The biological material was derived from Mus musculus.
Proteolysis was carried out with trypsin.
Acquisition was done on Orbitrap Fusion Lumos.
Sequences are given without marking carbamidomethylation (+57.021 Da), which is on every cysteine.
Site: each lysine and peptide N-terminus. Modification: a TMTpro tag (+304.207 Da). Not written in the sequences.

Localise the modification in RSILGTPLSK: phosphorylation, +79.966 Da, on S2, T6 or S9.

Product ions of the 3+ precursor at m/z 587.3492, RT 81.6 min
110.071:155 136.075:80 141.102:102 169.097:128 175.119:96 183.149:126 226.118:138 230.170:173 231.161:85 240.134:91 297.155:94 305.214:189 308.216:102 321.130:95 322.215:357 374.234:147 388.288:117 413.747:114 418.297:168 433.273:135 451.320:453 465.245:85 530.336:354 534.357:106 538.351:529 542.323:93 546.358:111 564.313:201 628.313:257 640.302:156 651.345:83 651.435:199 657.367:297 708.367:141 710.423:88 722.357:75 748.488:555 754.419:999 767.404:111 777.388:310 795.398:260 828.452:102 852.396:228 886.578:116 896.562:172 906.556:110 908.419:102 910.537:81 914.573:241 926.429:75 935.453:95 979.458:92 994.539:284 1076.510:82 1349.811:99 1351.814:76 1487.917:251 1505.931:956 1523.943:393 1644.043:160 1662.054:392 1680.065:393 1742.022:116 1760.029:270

When tested against b2 at 628.313 and y6 at 906.556, the placement at S2 holds and the placement at T6 does not. There is a fit between y2 at 538.351, b2 at 628.313 and y4 at 748.488 and S2, and none between y2 at 538.351, b2 at 628.313 and y4 at 748.488 and S9. S2 carries the modification: RS(ph)ILGTPLSK.

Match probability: 99%
Assignments: 231.161: b1++, 305.214: cleaved tag, 322.215: b3-H3PO4++, 451.320: y1, 530.336: b2-H3PO4, 538.351: y2, 628.313: b2, 651.435: y3, 748.488: y4, 906.556: y6, 914.573: b6-H3PO4, 994.539: b6-H2O, 1760.029: p